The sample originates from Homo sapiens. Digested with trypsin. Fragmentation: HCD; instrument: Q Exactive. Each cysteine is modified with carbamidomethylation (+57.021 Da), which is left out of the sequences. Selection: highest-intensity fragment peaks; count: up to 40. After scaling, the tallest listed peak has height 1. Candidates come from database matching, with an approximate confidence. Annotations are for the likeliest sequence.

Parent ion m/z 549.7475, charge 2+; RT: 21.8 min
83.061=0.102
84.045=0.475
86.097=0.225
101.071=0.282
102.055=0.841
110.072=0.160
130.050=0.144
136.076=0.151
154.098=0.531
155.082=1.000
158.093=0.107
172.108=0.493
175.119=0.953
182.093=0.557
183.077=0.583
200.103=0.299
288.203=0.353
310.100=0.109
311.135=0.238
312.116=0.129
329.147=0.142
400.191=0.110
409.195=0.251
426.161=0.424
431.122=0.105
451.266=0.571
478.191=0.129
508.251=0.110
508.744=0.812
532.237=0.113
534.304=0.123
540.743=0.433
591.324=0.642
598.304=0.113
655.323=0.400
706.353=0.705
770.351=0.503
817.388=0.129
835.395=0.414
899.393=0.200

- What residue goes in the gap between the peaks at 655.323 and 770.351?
  The match is asparagine (N) with deamidation: gap 115.028, residue mass 115.027.

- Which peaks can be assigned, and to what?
  84.045 -> E-H2O immonium | 86.097 -> L/I immonium | 101.071 -> a1 | 102.055 -> E immonium | 136.076 -> Y immonium | 158.093 -> y1-NH3 | 172.108 -> a2 | 175.119 -> y1 | 182.093 -> b2-H2O | 183.077 -> b2-NH3 | 200.103 -> b2 | 288.203 -> y2 | 311.135 -> b3-H2O | 312.116 -> b3-NH3 | 329.147 -> b3 | 426.161 -> b4-H2O | 451.266 -> y3 | 534.304 -> y4-CH4SO | 540.743 -> prec-H2O++ | 591.324 -> y5-CH4SO | 598.304 -> y4 | 655.323 -> y5 | 706.353 -> y6-CH4SO | 770.351 -> y6 | 835.395 -> y7-CH4SO | 899.393 -> y7

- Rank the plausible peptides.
  QAEN[Deamidated]GM[Oxidation]YIR, probability 99%

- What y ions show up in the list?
  y1, y2, y3, y4, y5, y6 and y7.

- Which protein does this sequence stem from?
  Multifunctional protein CAD (CAD, P27708), residues 2206 to 2214.